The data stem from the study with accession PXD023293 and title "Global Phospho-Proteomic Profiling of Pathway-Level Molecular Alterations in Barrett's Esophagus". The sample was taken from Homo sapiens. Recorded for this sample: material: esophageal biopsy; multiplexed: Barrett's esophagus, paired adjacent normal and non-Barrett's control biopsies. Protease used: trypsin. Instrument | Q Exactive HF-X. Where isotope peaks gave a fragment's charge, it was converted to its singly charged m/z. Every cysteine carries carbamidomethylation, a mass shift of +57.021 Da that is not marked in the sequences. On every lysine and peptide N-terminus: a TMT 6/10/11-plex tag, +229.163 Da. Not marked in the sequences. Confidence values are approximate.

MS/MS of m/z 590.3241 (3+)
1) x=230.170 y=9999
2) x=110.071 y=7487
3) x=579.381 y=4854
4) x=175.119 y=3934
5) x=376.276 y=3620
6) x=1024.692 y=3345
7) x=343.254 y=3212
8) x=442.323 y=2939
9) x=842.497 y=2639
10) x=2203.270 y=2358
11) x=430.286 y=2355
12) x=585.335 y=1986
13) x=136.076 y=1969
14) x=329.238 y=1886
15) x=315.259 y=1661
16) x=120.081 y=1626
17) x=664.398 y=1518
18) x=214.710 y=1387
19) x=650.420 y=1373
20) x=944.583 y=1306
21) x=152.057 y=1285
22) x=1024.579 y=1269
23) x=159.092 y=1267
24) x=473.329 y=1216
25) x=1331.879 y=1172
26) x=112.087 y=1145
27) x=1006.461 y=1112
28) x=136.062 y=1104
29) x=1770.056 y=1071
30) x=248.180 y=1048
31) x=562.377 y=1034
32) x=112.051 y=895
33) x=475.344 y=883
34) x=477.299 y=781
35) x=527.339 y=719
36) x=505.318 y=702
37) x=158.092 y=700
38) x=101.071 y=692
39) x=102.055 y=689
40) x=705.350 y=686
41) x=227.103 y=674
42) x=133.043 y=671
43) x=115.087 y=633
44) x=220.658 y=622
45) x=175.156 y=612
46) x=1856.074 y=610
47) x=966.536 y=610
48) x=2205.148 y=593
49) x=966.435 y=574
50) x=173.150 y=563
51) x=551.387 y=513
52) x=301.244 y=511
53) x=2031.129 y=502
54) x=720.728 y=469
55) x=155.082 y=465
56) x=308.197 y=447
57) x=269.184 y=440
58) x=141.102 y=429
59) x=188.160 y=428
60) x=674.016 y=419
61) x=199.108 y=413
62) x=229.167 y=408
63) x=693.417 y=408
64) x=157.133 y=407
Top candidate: VIHALSENELCVR (99%)
Modifications: only the fixed ones; Precursor mass error: +0.0 ppm; Explained intensity: 41%; From protein: DnaJ homolog subfamily C member 13 (DNAJC13, O75165); Location: 2072-2084; Protein's organism: Homo sapiens
Peak labels: 102.055: imm(E), 110.071: imm(H), 112.087: imm(R-NH3), 133.043: imm(C(cam)), 158.092: y_1-NH3, 175.119: y_1, 230.170: cleaved tag, 301.244: a_1, 329.238: b_1, 442.323: b_2, 551.387: a_3, 579.381: b_3, 650.420: b_4, 1006.461: y_8